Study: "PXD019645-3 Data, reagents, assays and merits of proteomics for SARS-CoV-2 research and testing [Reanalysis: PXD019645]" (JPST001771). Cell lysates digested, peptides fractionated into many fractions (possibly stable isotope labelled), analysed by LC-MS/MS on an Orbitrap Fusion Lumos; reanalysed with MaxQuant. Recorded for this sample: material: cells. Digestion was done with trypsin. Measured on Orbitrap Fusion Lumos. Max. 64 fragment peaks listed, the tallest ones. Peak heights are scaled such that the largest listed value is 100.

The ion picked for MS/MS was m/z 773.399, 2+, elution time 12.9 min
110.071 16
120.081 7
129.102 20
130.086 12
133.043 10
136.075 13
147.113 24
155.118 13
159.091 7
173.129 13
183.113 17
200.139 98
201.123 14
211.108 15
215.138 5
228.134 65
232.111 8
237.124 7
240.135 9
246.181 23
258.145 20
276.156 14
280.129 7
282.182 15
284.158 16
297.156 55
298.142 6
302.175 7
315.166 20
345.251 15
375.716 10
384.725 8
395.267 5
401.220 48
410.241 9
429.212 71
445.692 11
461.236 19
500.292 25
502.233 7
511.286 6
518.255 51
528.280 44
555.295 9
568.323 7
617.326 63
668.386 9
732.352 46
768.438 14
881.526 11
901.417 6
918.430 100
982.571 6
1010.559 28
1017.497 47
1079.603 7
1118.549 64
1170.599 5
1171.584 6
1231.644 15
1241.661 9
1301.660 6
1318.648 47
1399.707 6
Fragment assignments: 147.11 = y1, 276.16 = y2, 461.24 = y4, 518.26 = y5, 617.33 = y6, 732.35 = y7, 918.43 = y8, 1017.50 = y9, 1118.55 = y10, 1231.64 = y11, 228.13 = b2, 315.17 = b3, 129.10 = y1-H2O, 130.09 = y1-NH3, 258.15 = y2-H2O, 211.11 = b2-NH3, 297.16 = b3-H2O, 298.14 = b3-NH3, 410.24 = b4-H2O, 511.29 = b5-H2O, 200.14 = a2, 173.13 = internal LS-CO, 183.11 = internal LS-H2O, 201.12 = internal LS, 215.14 = internal LT, 502.23 = internal TVWD, 159.09 = immonium W
Putative peptide: NLSLTVWDVGGQEK
Confidence: secure, 99%
Other contenders: nothing close
Molecular formula: C68H108N18O23
Monoisotopic mass: 1544.7835 Da
Explained intensity: 60%
Bond coverage: 11 of 13
Measured neutral mass: 1544.783 Da